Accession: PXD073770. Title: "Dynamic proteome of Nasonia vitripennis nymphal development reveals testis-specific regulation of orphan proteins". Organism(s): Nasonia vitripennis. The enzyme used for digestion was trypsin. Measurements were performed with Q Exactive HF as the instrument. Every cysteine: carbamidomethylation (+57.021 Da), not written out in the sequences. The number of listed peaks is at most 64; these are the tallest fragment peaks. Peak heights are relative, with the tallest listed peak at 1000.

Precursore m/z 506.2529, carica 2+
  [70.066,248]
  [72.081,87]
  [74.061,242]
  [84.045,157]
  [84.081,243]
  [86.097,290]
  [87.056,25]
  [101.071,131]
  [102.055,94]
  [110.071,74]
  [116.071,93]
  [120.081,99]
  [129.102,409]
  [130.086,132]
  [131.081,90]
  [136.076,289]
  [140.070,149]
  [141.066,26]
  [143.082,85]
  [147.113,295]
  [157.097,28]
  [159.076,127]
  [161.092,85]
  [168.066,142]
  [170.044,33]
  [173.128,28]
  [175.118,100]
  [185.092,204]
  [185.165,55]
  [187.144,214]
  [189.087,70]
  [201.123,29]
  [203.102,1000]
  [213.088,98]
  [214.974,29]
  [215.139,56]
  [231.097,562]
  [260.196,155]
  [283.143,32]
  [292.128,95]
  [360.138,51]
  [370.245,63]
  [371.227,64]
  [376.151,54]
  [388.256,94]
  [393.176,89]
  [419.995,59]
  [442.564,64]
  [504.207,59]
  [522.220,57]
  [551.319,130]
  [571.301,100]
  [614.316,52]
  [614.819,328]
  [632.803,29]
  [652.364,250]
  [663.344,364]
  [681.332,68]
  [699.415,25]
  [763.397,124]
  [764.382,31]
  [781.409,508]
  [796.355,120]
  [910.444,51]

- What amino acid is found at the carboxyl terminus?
  K (lysine).

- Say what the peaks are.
  147.113 y(1), 260.196 y(2), 388.256 y(3), 551.319 y(4), 652.364 y(5), 781.409 y(6), 910.444 y(7), 231.097 b(2), 360.138 b(3), 129.102 y(1)-18, 130.086 y(1)-17, 370.245 y(3)-18, 371.227 y(3)-17, 763.397 y(6)-18, 764.382 y(6)-17, 213.088 b(2)-18, 74.061 a(1), 203.102 a(2), 292.128 YQ internal, 393.176 TYQ internal, 522.220 ETYQ internal, 84.045 E-18 immonium, 84.081 K-17 immonium, 86.097 L/I immonium, 101.071 Q immonium, 102.055 E immonium, 136.076 Y immonium

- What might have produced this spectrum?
  #1 TEETYQLK (99%)

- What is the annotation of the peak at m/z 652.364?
  m/z 652.364 represents y(5), namely the last 5 residues (TYQLK), charge 1+.

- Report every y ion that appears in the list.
  y1, y2, y3, y4, y5, y6 and y7.

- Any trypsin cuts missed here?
  It has none.